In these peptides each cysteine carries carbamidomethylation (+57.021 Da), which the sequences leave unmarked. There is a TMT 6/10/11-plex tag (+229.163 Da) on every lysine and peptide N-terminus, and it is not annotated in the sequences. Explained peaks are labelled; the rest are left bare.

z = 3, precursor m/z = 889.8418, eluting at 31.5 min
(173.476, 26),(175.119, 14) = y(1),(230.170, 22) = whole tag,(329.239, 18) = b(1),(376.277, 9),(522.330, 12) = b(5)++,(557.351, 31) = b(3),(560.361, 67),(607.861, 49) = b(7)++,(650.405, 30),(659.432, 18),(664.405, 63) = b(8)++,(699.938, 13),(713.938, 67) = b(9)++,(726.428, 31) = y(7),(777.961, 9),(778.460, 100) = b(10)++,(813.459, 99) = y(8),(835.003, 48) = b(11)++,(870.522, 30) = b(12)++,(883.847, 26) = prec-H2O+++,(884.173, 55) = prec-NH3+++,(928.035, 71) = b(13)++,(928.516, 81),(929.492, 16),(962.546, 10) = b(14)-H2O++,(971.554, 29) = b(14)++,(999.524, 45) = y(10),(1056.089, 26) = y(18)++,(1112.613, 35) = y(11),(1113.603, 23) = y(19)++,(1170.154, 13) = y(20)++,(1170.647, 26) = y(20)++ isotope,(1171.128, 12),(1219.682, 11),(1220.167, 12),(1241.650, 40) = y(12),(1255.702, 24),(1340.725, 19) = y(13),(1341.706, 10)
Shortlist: {"VLDKEGNLVELADSPLAGNVR": 0.99}
Elemental formula: C111[13C]8H201N29[15N]2O37; Precursor mass error: +1.0 ppm; Share of listed intensity explained: 75%; Backbone bonds with an ion: 13 of 20; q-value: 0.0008; Species: Chlamydomonas reinhardtii; Precursor neutral mass: 2666.504 Da; Order not shown by the fragments: K4-E5, G6-N7, P15-V20

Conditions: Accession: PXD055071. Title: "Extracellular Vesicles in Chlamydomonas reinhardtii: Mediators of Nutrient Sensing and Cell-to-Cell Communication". Source organism: Chlamydomonas reinhardtii. Experimental condition: material: extracellular vesicles from culture medium. Protease: trypsin. The measurements used Orbitrap Fusion as the mass spectrometer and HCD for fragmentation.